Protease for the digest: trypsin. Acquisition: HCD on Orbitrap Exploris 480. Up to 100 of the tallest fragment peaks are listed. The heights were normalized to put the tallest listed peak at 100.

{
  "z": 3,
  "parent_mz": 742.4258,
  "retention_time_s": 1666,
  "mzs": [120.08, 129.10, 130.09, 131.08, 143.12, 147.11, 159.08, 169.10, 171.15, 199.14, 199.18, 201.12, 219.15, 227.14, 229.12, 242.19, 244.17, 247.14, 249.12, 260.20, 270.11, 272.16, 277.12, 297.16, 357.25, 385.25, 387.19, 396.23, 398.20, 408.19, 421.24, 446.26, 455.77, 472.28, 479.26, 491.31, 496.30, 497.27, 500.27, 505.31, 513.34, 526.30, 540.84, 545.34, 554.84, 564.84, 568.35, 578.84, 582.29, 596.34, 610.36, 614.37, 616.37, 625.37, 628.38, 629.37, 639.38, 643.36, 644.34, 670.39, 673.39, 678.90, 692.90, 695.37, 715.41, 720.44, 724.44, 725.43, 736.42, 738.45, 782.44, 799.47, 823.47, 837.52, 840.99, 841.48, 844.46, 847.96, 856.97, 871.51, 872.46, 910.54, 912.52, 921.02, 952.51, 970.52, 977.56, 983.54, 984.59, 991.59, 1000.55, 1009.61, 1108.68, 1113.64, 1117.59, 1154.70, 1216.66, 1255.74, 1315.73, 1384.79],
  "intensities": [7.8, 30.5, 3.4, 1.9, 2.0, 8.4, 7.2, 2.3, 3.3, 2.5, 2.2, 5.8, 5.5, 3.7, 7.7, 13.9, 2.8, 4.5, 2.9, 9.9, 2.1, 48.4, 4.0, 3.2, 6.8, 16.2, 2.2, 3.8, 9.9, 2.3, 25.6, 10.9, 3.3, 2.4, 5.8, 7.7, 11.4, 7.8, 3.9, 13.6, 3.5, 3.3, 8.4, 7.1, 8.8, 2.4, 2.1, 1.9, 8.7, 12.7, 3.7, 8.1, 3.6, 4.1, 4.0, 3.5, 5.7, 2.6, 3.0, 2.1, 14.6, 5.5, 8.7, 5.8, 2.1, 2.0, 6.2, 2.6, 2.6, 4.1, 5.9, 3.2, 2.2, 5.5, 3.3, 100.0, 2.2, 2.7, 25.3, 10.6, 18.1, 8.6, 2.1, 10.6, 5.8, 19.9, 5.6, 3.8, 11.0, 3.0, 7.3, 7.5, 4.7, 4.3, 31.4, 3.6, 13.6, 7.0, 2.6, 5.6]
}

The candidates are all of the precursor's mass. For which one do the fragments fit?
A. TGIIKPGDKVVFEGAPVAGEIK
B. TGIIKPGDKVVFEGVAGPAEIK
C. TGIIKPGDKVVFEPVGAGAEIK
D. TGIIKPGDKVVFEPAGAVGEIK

Option D, TGIIKPGDKVVFEPAGAVGEIK.

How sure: firm
Fragment matches:
120.08: imm(F)
129.10: y1-H2O
130.09: y1-NH3
131.08: a2
147.11: y1
159.08: b2
169.10: PA internal
171.15: VV-CO internal
199.14: VV internal
219.15: VF-CO internal
242.19: y2-H2O
244.17: a3
247.14: VF internal
249.12: FE-CO internal
260.20: y2
270.11: PGD internal
272.16: b3
277.12: FE internal
297.16: PAGA internal
357.25: a4
385.25: b4
396.23: PAGAV internal
398.20: KPGD internal
421.24: y9++
446.26: y4
455.77: b9++
496.30: b10-H2O++
497.27: PGDKV internal
505.31: b10++
513.34: b5
545.34: y5
554.84: b11++
596.34: PGDKVV internal
616.37: y6
628.38: b12++
673.39: y7
692.90: b13++
736.42: prec-H2O+++
782.44: b8
823.47: y9-H2O
841.48: y9
847.96: y17-H2O++
856.97: y17++
910.54: b9
921.02: y18++
952.51: y10-H2O
970.52: y10
977.56: y19++
983.54: b20++
991.59: b10-H2O
1009.61: b10
1108.68: b11
1117.59: y11
1216.66: y12
1255.74: b12
1315.73: y13
1384.79: b13